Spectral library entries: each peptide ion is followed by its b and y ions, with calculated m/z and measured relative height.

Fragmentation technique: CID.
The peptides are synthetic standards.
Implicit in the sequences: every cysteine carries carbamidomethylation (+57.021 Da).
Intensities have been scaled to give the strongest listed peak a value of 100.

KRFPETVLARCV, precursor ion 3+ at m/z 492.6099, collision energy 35
253.131 / 1 y4++
265.166 / 1 b4++
278.117 / 2 y2
285.203 / 1 b2
309.673 / 13 y5++
329.687 / 9 b5++
359.207 / 3 y6++
380.211 / 12 b6++
429.745 / 36 b7++
432.272 / 2 b3
434.218 / 16 y3
474.253 / 7 y8++
486.287 / 26 b8++
505.255 / 65 y4
521.806 / 4 b9++
522.779 / 1 y9++
529.325 / 1 b4
596.313 / 2 y10++
599.856 / 4 b10++
618.339 / 100 y5
658.367 / 14 b5
674.364 / 9 y11++
679.872 / 11 b11++
717.408 / 14 y6
759.415 / 5 b6
818.455 / 7 y7
858.483 / 6 b7
947.498 / 1 y8
971.567 / 1 b8
1044.551 / 1 y9
1191.619 / 1 y10

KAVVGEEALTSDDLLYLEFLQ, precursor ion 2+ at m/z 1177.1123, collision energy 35
398.276 / 7 b4
407.229 / 7 y3
455.298 / 3 b5
536.271 / 10 y4
543.295 / 2 b11++
584.340 / 9 b6
649.356 / 16 y5
658.322 / 6 b13++
713.383 / 17 b7
771.406 / 4 b15++
784.420 / 24 b8
812.419 / 30 y6
852.938 / 10 b16++
897.504 / 80 b9
909.480 / 24 b17++
925.503 / 20 y7
974.002 / 38 b18++
998.552 / 60 b10
1038.587 / 60 y8
1047.536 / 62 b19++
1085.584 / 27 b11
1104.078 / 73 b20++
1153.614 / 6 y9
1200.611 / 13 b12
1268.641 / 7 y10
1315.638 / 15 b13
1355.673 / 13 y11
1428.722 / 34 b14
1456.721 / 29 y12
1541.806 / 100 b15
1569.805 / 9 y13
1640.842 / 4 y14
1704.869 / 63 b16
1769.884 / 3 y15
1817.953 / 35 b17
1898.927 / 1 y16
1946.996 / 37 b18
1955.948 / 7 y17

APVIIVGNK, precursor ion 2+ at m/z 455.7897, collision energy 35
147.113 / 3 y1
169.097 / 19 b2
209.126 / 2 y4++
261.156 / 4 y2
268.166 / 18 b3
318.177 / 24 y3
322.211 / 1 y6++
371.745 / 11 y7++
381.250 / 24 b4
417.246 / 32 y4
420.271 / 100 y8++
494.334 / 22 b5
530.330 / 60 y5
593.402 / 20 b6
643.414 / 65 y6
650.424 / 4 b7
742.482 / 46 y7
764.466 / 5 b8
839.535 / 2 y8

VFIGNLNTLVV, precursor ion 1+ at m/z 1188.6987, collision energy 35
360.228 / 1 b3
417.250 / 1 b4
431.286 / 1 y4
531.293 / 1 b5
545.329 / 2 y5
644.377 / 5 b6
658.413 / 1 y6
758.420 / 5 b7
772.456 / 1 y7
829.478 / 2 y8
859.467 / 9 b8
942.562 / 8 y9
972.551 / 53 b9
1071.620 / 100 b10
1089.630 / 1 y10

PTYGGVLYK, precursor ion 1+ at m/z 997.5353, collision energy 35
310.176 / 6 y2
362.171 / 7 b3
419.193 / 6 b4
423.260 / 25 y3
476.214 / 12 b5
522.329 / 11 y4
575.282 / 81 b6
579.350 / 21 y5
636.372 / 43 y6
688.366 / 100 b7
799.435 / 76 y7
851.430 / 71 b8
900.483 / 16 y8

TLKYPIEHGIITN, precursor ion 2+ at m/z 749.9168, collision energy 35
215.139 / 2 b2
234.108 / 5 y2
343.234 / 10 b3
347.193 / 6 y3
392.203 / 1 y7++
423.242 / 1 b7++
460.277 / 1 y4
491.771 / 1 b8++
497.272 / 1 y9++
506.297 / 58 b4
517.298 / 4 y5
520.282 / 8 b9++
576.824 / 37 b10++
578.803 / 2 y10++
603.350 / 2 b5
633.366 / 55 b11++
642.851 / 55 y11++
654.357 / 20 y6
683.890 / 71 b12++
699.393 / 3 y12++
716.434 / 9 b6
783.400 / 7 y7
845.477 / 13 b7
896.484 / 3 y8
982.536 / 19 b8
993.536 / 100 y9
1039.557 / 4 b9
1152.641 / 35 b10
1156.600 / 62 y10
1265.725 / 24 b11
1284.695 / 10 y11
1366.773 / 1 b12
1397.779 / 1 y12

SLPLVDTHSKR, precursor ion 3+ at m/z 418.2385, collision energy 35
152.111 / 1 y2++
175.119 / 1 y1
201.123 / 9 b2
264.156 / 1 y4++
298.176 / 1 b3
303.214 / 1 y2
314.680 / 3 y5++
372.193 / 1 y6++
390.246 / 1 y3
411.260 / 1 b4
421.728 / 1 y7++
432.235 / 1 b8++
475.751 / 1 b9++
478.270 / 1 y8++
510.329 / 1 b5
526.796 / 100 y9++
527.305 / 100 y4
625.356 / 1 b6
628.353 / 1 y5
743.379 / 1 y6
842.448 / 1 y7
950.494 / 1 b9
955.532 / 1 y8

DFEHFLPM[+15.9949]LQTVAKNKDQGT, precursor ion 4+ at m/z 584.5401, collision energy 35
177.087 / 1 y2
263.103 / 3 b2
264.140 / 1 y7+++
265.106 / 1 b4++
305.146 / 1 y3
320.842 / 1 y9+++
338.640 / 1 b5++
354.524 / 1 y10+++
392.145 / 1 b3
395.182 / 20 b6++
395.706 / 20 y7++
397.211 / 1 y11+++
420.173 / 1 y4
431.225 / 3 y8++
434.905 / 4 y12+++
443.708 / 13 b7++
480.759 / 3 y9++
529.204 / 3 b4
531.283 / 11 y10++
548.267 / 3 y5
553.963 / 8 y15+++
573.768 / 8 b9++
595.312 / 9 y11++
602.985 / 1 y16+++
637.797 / 6 b10++
639.329 / 2 b16+++
648.672 / 4 y17+++
651.854 / 29 y12++
662.310 / 3 y6
676.273 / 8 b5
677.672 / 4 b17+++
688.321 / 3 b11++
691.686 / 23 y18+++
720.358 / 3 b18+++
725.372 / 18 y13++
739.365 / 8 b19+++
740.709 / 3 y19+++
773.898 / 100 y14++
789.357 / 73 b6
790.405 / 37 y7
830.440 / 1 y15++
837.421 / 1 b14++
861.442 / 1 y8
886.409 / 1 b7
894.443 / 1 b15++
903.975 / 2 y16++
958.490 / 1 b16++
960.511 / 1 y9
972.504 / 1 y17++
1033.445 / 3 b8
1061.559 / 1 y10
1110.560 / 1 y19++
1146.529 / 1 b9
1274.587 / 1 b10
1474.703 / 1 b12
1545.741 / 1 b13
1546.789 / 1 y14

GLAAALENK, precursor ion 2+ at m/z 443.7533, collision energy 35
147.113 / 2 y1
171.113 / 31 b2
242.150 / 34 b3
252.145 / 1 y4++
261.156 / 13 y2
287.663 / 1 y5++
313.187 / 34 b4
323.182 / 1 y6++
358.701 / 32 y7++
384.224 / 39 b5
390.198 / 29 y3
415.243 / 2 y8++
497.308 / 45 b6
503.282 / 52 y4
574.320 / 70 y5
626.351 / 14 b7
645.357 / 57 y6
716.394 / 100 y7
740.394 / 8 b8
829.478 / 1 y8

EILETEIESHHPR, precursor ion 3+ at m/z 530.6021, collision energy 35
175.119 / 1 y1
205.119 / 1 y3++
243.134 / 20 b2
272.172 / 2 y2
273.648 / 1 y4++
317.164 / 4 y5++
356.218 / 1 b3
381.686 / 8 y6++
409.231 / 1 y3
438.228 / 15 y7++
485.261 / 2 b4
502.749 / 31 y8++
546.290 / 1 y4
553.273 / 100 y9++
586.308 / 1 b5
591.288 / 1 b10++
617.794 / 70 y10++
633.322 / 1 y5
659.817 / 1 b11++
674.336 / 89 y11++
708.344 / 1 b12++
715.351 / 1 b6
730.878 / 1 y12++
762.364 / 1 y6
875.448 / 1 y7
957.478 / 1 b8
1318.627 / 1 b11